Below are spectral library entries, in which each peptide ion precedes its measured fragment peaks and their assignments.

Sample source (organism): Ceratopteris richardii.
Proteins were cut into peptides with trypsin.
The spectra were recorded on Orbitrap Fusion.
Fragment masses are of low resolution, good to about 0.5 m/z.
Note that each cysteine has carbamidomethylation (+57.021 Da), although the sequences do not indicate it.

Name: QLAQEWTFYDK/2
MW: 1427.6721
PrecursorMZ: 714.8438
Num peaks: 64
244.16 4 y2-H2O+
329.10 4
425.11 5 y3+
471.33 7
499.04 4
506.83 6
529.94 4
531.95 5
536.55 6
553.29 12 b5-NH3+
554.29 4
572.26 5 y4+
594.24 6
597.16 4
598.56 3
599.24 7
610.98 7
613.63 8
650.67 4
654.38 4
658.66 4
663.82 8
673.21 20 y5+
679.16 17
681.36 5
682.94 3
687.09 8
692.67 8
693.37 9
694.91 4
696.18 11
697.04 24
697.84 12
700.87 8
702.07 16
703.09 5
705.18 7
706.00 100 parent-H2O++
706.75 19
729.01 4
740.24 4
789.56 5
790.21 5
831.28 3
834.88 21
836.40 7
853.52 9
859.36 8 y6+
860.35 9
889.40 4
902.98 3
921.77 4
924.57 3
955.76 3
967.37 8
969.25 4
978.73 6
988.36 8 y7+
1025.51 3
1099.18 6
1116.60 6
1185.59 3
1187.68 7
1188.56 5
Confidence in the match: 99%

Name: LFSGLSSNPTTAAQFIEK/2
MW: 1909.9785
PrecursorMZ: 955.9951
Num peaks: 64
544.15 10
559.14 8
615.10 8
686.24 22
687.20 25
692.30 10
735.24 21 y6+
742.74 9
744.43 8
753.26 10
771.25 14
788.16 12 b8-H2O+
789.24 26 y7-NH3+ or b8-NH3+
806.17 32 b8+ or y7+
807.24 11
808.16 10
809.05 8
817.37 7
820.11 9
826.56 16
847.12 10
861.40 14
868.09 8
870.35 8
907.20 20 y8+
910.88 8
916.23 8
917.57 13
919.62 15
927.48 10
929.20 18
938.03 62
939.03 23
941.13 16
943.96 24
944.72 12
1088.41 8
1105.34 100 y10+
1106.40 76 y10+ 13C
1107.24 17
1159.47 7 b12-NH3+
1173.65 11
1176.30 13 b12+
1177.12 8 b12+ 13C
1184.02 7
1208.41 20
1209.35 18
1210.59 16
1219.41 21 y11+
1220.20 19
1221.43 17
1247.05 10
1264.92 9
1288.43 12 y12-H2O+
1306.46 15 y12+
1307.57 13 y12+ 13C
1347.85 8
1375.24 9
1393.43 38 y13+
1394.40 32 y13+ 13C
1395.48 18
1506.28 12
1522.64 8 b15+
1637.52 8
Confidence in the match: 99%

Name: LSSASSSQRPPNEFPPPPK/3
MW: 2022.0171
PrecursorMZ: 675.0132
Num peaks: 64
279.19 6
280.15 4
341.28 3
373.12 3
428.21 3 b5-H2O+
452.89 5 b9++
470.08 5
535.17 3
536.42 4
541.18 7
555.67 3
560.41 5 y10++
573.05 11
573.98 3
581.92 100
582.79 5
590.72 6
593.30 3
594.26 3
596.65 5
602.46 64 y17-H2O+++ or b7-H2O+
608.30 9 y17+++
609.03 3
633.99 3
638.36 10 y11++
639.37 5
651.35 3
655.34 3
656.49 18
657.32 25
658.21 4
663.30 36
665.96 24
694.11 8
702.51 8 y12++
703.47 4
738.00 3
745.55 13
746.22 9 y13++
756.38 4
789.50 41 y14++
790.33 11
808.37 7
809.40 4
814.99 6
833.06 47 y15++
833.95 13
868.47 20 y16++
869.37 3
879.53 8
880.43 5
897.45 5
903.15 6
904.29 4
912.07 50 y17++
912.84 9
913.46 3
917.25 3
951.37 3
955.35 5
956.12 13
960.66 5
961.44 4
1174.47 4
Confidence in the match: 99%

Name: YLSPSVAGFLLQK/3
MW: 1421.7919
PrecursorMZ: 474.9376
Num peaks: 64
310.18 8
315.13 8
316.46 7
340.01 5
345.24 5
348.94 12
350.68 6
353.00 26 y6++
357.15 5
359.54 39 b7++
360.49 17
365.78 6
367.02 5
371.10 7 y3-NH3+
385.05 6
388.50 59
389.17 16 y7++
414.73 5
417.35 6
418.69 5
421.15 9
429.07 9
429.90 9
432.57 6
437.81 7
439.09 12
441.10 7
444.99 6
447.29 5
455.94 24
457.06 100
458.16 13
459.39 5
460.62 8
462.17 18 b9++
463.30 11
465.45 35
466.41 15
467.69 8
502.16 6
515.15 7
518.34 18 b10++
530.20 5
533.21 6
548.06 6 b5+
573.64 12 y11++
574.59 28 b11++
575.59 9
601.58 5
613.32 5
621.22 9 y12-H2O++
624.97 6
629.23 8
630.16 13
647.14 23 b6+
648.31 20
649.39 5
656.25 9
705.14 41 y6+
706.27 17 y6+ 13C
718.18 12 b7+
775.33 5 b8+
776.25 8 y7+
1036.42 6
Confidence in the match: 99%